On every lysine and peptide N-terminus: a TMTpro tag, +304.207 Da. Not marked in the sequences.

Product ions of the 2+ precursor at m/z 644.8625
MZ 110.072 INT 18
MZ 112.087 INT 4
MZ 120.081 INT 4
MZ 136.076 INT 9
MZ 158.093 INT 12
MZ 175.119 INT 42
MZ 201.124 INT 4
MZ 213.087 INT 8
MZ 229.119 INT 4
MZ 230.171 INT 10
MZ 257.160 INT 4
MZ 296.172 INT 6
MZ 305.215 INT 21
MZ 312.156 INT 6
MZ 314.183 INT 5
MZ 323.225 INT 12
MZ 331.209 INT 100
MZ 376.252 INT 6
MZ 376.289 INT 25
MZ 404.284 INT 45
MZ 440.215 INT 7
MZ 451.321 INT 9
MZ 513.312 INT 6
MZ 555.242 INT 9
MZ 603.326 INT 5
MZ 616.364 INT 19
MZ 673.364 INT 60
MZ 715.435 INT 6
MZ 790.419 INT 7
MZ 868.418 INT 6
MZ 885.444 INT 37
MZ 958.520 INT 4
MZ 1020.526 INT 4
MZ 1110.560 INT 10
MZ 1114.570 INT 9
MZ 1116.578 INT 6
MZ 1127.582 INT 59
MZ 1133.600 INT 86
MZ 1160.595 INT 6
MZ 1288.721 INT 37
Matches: {"VPDVQDGVR": "99%"}
Modifications: only the fixed ones | Mass error: -0.2 ppm | Backbone bonds with an ion: 5 of 8 | From protein: Plectin (PLEC, Q15149) | Order not fixed by the main ion series: P2-D3, Q5-D6, G7-V8
Matched peaks:
MZ 110.072 INT 18 [none]
MZ 112.087 INT 4 [Imm-R-NH3]
MZ 120.081 INT 4 [none]
MZ 136.076 INT 9 [none]
MZ 158.093 INT 12 [y1-NH3]
MZ 175.119 INT 42 [y1]
MZ 201.124 INT 4 [none]
MZ 213.087 INT 8 [internal PD]
MZ 229.119 INT 4 [none]
MZ 230.171 INT 10 [none]
MZ 257.160 INT 4 [y2-NH3]
MZ 296.172 INT 6 [none]
MZ 305.215 INT 21 [whole tag]
MZ 312.156 INT 6 [internal PDV]
MZ 314.183 INT 5 [y3-NH3]
MZ 323.225 INT 12 [none]
MZ 331.209 INT 100 [y3]
MZ 376.252 INT 6 [none]
MZ 376.289 INT 25 [a1]
MZ 404.284 INT 45 [b1]
MZ 440.215 INT 7 [internal PDVQ]
MZ 451.321 INT 9 [none]
MZ 513.312 INT 6 [none]
MZ 555.242 INT 9 [internal PDVQD]
MZ 603.326 INT 5 [none]
MZ 616.364 INT 19 [b3]
MZ 673.364 INT 60 [y6]
MZ 715.435 INT 6 [b4]
MZ 790.419 INT 7 [none]
MZ 868.418 INT 6 [y8-NH3]
MZ 885.444 INT 37 [y8]
MZ 958.520 INT 4 [b6]
MZ 1020.526 INT 4 [none]
MZ 1110.560 INT 10 [none]
MZ 1114.570 INT 9 [none]
MZ 1116.578 INT 6 [none]
MZ 1127.582 INT 59 [none]
MZ 1133.600 INT 86 [none]
MZ 1160.595 INT 6 [none]
MZ 1288.721 INT 37 [parent]

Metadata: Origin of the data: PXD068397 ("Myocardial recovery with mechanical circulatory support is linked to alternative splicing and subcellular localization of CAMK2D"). Organism: Homo sapiens. Digestion: trypsin. Instrument used: Q Exactive HF-X. Peaks come from MaxQuant's processed lists, in which most multiply charged fragments are given as 1+.